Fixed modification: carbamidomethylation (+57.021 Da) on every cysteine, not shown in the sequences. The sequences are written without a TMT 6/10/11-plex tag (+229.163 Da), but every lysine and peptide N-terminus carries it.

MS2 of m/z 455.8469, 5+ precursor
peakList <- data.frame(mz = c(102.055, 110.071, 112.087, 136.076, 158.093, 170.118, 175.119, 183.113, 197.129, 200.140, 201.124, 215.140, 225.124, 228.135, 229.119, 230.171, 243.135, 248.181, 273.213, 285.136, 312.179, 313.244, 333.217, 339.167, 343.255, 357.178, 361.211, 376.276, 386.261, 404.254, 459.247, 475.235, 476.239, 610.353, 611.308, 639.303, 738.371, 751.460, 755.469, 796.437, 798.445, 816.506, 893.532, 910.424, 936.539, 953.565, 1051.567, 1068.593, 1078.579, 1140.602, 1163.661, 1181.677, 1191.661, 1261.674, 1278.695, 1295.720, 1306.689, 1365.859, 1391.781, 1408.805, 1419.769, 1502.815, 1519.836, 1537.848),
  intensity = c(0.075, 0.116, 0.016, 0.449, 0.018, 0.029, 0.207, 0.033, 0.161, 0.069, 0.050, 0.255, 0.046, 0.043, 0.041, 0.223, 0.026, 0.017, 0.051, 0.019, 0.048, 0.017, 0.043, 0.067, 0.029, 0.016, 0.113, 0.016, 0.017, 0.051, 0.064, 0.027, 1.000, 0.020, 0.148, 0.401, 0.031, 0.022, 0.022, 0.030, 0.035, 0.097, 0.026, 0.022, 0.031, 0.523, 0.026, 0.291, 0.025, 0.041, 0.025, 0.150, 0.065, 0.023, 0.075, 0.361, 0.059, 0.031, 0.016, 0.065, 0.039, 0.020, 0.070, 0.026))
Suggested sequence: MDYVEINIDHKFHR [99%]
Chemical formula: C97[13C]8H161N25[15N]2O27S
Error: -0.2 ppm
Bond coverage: 13 of 13
Residues whose order the peaks leave open: none
Annotated peaks: y1 (175.119), y2 (312.179), y3 (459.247), y4 (816.506), y5 (953.565), y6 (1068.593), y7 (1181.677), y8 (1295.720), y9 (1408.805), y10 (1537.848), b1 (361.211), b2 (476.239), b3 (639.303), b4 (738.371), y1-NH3 (158.093), y5-NH3 (936.539), y6-NH3 (1051.567), y7-H2O (1163.661), y8-NH3 (1278.695), y9-NH3 (1391.781), y10-H2O (1519.836), a1 (333.217), a3 (611.308), int IN-CO (200.140), int VE-CO (201.124), int EI-CO (215.140), int EI-H2O (225.124), int IN (228.135), int VE (229.119), int EI (243.135), int FH (285.136), int EIN-H2O (339.167), int EIN (357.178), int DHK (610.353), Imm-E (102.055), Imm-H (110.071), Imm-R-NH3 (112.087), Imm-Y (136.076), cleaved tag (230.171)

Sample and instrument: The material is from Homo sapiens. Recorded for this sample: strain: iPSC line with NKX2-1 GFP and SFTPC tdTomato reporters; material: iPSC-derived alveolar epithelial type 2 cells; genotype: doxycycline-inducible KRAS G12D in AAVS1; extract: whole proteome; tmt mix: doxycycline vs vehicle. The proteins had been digested by trypsin. MS/MS acquired on Q Exactive HF-X. Where isotope peaks gave a fragment's charge, it was converted to its singly charged m/z.